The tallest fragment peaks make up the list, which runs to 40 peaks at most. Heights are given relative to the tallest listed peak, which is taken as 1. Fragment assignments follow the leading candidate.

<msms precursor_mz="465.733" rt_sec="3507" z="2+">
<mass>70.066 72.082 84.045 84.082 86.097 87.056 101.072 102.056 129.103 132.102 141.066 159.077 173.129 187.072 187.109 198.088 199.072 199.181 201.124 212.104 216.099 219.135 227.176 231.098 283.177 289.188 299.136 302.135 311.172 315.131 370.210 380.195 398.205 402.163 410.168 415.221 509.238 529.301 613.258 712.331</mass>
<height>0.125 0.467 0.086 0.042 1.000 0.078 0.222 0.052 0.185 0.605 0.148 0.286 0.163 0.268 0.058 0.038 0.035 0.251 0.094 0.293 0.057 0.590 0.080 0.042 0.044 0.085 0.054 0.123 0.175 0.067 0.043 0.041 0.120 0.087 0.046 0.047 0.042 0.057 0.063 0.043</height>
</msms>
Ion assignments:
| m/z | ion |
|---|---|
| 132.10 | y1 |
| 219.14 | y2 |
| 529.30 | y5 |
| 187.07 | b2 |
| 315.13 | b3 |
| 402.16 | b4 |
| 613.26 | b6 |
| 712.33 | b7 |
| 201.12 | y2-H2O |
| 415.22 | y4-NH3 |
| 159.08 | a2 |
| 187.11 | internal VS |
| 198.09 | internal QS-H2O |
| 212.10 | internal PN |
| 216.10 | internal QS |
| 299.14 | internal SPN |
| 311.17 | internal PNV |
| 398.21 | internal SPNV |
| 70.07 | imm(P) |
| 72.08 | imm(V) |
| 84.05 | imm(E-H2O) |
| 86.10 | imm(L/I) |
| 87.06 | imm(N) |
| 101.07 | imm(Q) |
| 102.06 | imm(E) |
Peptide: GEQSPNVSL
Posterior probability: 0.99
Mods: none | Formula: C38H63N11O16 | Matched intensity: 79% | Cleavages seen: 6 of 8 | Source protein: DDB1- and CUL4-associated factor 6 (DCAF6, Q58WW2) | Location: 333-341 | Neutral mass: 929.451 Da | Stretches of unproven order: G1-E2, P5-N6

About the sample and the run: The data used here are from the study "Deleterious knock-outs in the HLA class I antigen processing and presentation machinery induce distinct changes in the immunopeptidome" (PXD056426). The sample originates from Homo sapiens. Experimental condition: strain: HAP1; material: cultured cells; extract: HLA class I immunopeptides (W6/32 immunoprecipitation). The peptides were measured without protease digestion. Data were collected with HCD fragmentation on Q Exactive HF.